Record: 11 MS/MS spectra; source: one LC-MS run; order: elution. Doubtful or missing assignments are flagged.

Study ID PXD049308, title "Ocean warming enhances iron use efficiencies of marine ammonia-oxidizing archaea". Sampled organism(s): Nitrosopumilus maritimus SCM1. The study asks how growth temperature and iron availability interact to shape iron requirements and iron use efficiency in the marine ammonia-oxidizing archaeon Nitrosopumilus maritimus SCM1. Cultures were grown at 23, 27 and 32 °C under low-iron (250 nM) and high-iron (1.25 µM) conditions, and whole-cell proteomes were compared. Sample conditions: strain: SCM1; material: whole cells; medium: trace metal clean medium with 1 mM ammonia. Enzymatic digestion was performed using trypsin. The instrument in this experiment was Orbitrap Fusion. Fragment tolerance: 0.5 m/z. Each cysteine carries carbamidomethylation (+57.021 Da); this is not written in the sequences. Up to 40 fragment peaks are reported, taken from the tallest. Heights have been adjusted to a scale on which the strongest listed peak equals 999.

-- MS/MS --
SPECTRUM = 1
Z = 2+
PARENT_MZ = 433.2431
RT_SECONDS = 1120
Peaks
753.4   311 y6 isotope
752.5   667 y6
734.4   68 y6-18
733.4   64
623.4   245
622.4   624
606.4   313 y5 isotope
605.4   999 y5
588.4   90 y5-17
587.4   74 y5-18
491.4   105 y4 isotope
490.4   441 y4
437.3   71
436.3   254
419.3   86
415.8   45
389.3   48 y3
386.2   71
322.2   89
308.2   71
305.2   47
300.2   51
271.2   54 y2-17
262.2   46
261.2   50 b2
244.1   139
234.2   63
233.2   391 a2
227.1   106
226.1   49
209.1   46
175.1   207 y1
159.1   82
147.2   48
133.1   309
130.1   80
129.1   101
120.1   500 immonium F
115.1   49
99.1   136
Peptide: IFDTTLR
Estimated probability: 0.95

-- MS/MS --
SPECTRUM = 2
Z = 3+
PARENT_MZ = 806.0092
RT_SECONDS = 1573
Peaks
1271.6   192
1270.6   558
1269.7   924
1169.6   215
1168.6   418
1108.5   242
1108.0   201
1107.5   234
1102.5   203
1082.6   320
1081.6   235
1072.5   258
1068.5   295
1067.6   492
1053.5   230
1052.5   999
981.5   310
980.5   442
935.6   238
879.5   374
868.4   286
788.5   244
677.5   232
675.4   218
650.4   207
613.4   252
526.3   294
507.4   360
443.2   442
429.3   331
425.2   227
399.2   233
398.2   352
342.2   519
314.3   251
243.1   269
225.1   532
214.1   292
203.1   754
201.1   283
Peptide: not identified

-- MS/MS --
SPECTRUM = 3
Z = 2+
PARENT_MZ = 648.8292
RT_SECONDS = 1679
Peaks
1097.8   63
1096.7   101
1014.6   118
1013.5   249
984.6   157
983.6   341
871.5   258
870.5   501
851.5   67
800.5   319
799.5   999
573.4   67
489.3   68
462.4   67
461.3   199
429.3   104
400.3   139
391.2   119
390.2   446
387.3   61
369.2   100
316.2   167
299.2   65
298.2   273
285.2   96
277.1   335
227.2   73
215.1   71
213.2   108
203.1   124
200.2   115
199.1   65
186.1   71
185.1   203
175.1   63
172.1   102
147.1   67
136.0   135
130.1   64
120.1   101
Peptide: unassigned

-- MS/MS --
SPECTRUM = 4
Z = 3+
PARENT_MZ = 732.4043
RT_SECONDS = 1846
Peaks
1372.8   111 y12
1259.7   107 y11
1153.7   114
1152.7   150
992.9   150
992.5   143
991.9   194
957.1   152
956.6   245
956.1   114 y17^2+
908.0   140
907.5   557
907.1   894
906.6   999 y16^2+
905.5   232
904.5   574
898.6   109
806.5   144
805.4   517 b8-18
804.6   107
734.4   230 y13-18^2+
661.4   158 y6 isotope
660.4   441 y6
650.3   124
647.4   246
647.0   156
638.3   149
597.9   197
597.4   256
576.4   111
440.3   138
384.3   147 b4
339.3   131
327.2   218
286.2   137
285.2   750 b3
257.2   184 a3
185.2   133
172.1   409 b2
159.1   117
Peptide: GNIVPTQIIDNEKIPTDISK
Estimated probability: 0.90

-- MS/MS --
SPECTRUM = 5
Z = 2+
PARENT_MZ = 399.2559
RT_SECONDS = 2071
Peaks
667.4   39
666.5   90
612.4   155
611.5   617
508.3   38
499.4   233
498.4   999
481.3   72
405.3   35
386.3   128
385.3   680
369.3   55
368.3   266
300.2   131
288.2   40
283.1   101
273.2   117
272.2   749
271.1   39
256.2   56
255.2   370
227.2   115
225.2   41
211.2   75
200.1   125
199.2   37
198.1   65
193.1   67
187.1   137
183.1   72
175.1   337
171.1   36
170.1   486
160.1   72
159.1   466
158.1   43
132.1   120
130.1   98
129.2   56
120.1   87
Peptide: no peptide assigned

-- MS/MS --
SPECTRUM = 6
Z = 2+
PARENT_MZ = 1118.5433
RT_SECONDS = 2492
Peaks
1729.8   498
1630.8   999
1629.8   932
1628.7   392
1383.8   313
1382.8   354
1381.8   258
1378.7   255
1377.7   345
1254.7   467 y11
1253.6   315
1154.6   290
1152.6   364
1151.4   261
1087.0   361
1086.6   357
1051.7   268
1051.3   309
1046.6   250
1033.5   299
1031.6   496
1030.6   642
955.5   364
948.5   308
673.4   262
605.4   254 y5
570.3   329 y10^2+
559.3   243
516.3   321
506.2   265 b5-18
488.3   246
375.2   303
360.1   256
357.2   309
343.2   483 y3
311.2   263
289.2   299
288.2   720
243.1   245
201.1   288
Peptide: MGMFGTMIIDPAIRPM[Oxidation]DPAR
Estimated probability: 0.85
Alternative assignments: something else, probability 0.15

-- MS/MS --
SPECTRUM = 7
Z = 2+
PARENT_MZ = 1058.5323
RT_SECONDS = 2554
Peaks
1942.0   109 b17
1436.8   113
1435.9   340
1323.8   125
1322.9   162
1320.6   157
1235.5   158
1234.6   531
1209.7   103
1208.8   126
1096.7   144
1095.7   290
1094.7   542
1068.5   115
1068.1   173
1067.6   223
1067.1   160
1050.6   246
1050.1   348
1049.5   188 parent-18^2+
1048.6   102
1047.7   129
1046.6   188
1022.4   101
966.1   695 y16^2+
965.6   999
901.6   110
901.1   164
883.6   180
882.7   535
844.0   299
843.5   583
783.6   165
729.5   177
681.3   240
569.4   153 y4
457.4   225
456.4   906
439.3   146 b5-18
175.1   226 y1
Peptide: NAGITVVFNRCMLAEHQR
Estimated probability: 0.60
Alternative assignments: something else, probability 0.40

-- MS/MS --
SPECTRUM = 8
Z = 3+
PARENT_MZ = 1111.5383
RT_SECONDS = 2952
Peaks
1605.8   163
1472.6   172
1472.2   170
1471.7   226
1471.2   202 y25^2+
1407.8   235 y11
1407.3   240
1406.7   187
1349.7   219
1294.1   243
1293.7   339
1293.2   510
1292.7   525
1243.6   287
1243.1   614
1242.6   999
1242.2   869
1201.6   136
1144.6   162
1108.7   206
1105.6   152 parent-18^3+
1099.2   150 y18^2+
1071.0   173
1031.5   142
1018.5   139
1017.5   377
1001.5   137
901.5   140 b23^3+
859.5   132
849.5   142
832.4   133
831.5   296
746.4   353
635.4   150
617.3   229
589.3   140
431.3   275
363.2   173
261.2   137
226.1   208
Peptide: LMFCSDGLDPQDITKFGHIDHCIRESIK
Estimated probability: 0.45
Alternative assignments: something else, probability 0.55

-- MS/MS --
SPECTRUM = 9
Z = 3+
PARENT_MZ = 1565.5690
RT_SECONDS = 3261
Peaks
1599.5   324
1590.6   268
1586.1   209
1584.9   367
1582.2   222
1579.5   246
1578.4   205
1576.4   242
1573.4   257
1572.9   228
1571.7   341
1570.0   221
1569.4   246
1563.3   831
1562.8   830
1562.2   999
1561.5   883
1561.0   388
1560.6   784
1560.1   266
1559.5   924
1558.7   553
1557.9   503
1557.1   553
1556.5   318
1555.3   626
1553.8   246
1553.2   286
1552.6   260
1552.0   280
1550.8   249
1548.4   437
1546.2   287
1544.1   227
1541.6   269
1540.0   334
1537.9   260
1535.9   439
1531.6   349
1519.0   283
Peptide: unknown

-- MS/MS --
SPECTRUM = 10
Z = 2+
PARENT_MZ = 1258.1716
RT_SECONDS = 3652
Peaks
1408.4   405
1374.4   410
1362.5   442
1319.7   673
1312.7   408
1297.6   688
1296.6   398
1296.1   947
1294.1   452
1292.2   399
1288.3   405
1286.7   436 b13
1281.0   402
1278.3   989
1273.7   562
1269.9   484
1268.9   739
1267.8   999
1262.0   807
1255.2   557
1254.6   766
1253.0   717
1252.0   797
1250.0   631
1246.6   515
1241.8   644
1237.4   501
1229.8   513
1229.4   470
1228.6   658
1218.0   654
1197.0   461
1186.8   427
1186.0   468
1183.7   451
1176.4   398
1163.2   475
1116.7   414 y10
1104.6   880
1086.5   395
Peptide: IGLVSSDATLDDVLNLTANDLLSR
Estimated probability: 0.60
Alternative assignments: something else, probability 0.40

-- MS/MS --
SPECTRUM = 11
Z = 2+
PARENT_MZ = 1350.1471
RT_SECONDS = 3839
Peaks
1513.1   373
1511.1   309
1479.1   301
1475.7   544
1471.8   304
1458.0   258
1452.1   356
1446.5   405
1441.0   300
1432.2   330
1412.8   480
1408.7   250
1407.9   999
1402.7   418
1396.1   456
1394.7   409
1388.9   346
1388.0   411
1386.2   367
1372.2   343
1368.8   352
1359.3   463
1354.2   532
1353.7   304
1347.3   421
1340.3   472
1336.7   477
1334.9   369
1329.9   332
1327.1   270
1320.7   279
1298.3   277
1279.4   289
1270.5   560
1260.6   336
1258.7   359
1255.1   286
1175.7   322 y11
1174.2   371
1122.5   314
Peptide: NDLSSDDFQEIFLDDMVGGLLDLK
Estimated probability: 0.60
Alternative assignments: something else, probability 0.40